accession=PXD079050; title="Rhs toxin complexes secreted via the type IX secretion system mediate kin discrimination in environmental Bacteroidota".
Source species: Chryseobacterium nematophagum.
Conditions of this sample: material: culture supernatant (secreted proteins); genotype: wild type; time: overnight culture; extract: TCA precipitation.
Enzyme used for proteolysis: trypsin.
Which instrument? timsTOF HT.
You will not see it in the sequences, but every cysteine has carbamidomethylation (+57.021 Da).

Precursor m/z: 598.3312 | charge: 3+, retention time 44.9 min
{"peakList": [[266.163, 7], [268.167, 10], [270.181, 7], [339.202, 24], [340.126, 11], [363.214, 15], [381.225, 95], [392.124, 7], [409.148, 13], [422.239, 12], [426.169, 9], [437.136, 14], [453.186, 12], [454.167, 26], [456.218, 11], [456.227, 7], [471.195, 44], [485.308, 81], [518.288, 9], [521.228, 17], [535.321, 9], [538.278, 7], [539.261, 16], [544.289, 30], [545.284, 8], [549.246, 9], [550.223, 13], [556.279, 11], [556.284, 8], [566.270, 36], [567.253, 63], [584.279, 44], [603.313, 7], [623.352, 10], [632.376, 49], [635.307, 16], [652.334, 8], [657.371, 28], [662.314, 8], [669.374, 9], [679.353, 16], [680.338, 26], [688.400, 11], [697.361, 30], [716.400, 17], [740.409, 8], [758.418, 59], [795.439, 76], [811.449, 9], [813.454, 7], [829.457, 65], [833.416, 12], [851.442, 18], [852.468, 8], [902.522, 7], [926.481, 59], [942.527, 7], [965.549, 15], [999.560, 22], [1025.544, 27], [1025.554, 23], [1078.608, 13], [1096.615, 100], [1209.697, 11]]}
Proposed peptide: QNNNLIPGIATLYPHK
Confidence in the match: firm
Formula: C81H129N23O23
Calculated mass: 1791.9632 Da
Matched intensity: 57%
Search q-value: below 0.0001
Source protein: T9SS C-terminal target domain-containing protein (D1632_04235, A0A3M7LEM2)
Protein positions: 186-201
Organism: Chryseobacterium nematophagum
Measured neutral mass: 1791.972 Da
Fragment ions: {"266.163": "y2-H2O", "268.167": "internal IPG", "339.202": "internal PGIA", "340.126": "b3-NH3", "363.214": "y3-H2O", "381.225": "y3", "453.186": "b4-H2O", "454.167": "b4-NH3", "456.218": "internal NNNL", "471.195": "b4", "544.289": "y4", "556.284": "a5", "566.270": "b5-H2O", "567.253": "b5-NH3", "584.279": "b5", "657.371": "y5", "679.353": "b6-H2O", "680.338": "b6-NH3", "697.361": "b6", "740.409": "y6-H2O", "758.418": "y6", "811.449": "y7-H2O", "829.457": "y7", "851.442": "b8", "999.560": "y9", "1078.608": "y10-H2O", "1096.615": "y10", "1209.697": "y11"}
Apparently also in the isolation window: AVVMYFPIQK [z=2] - b3 270.181, y4 485.308, y5 632.376, y6 795.439, y7 926.481, y8 1025.544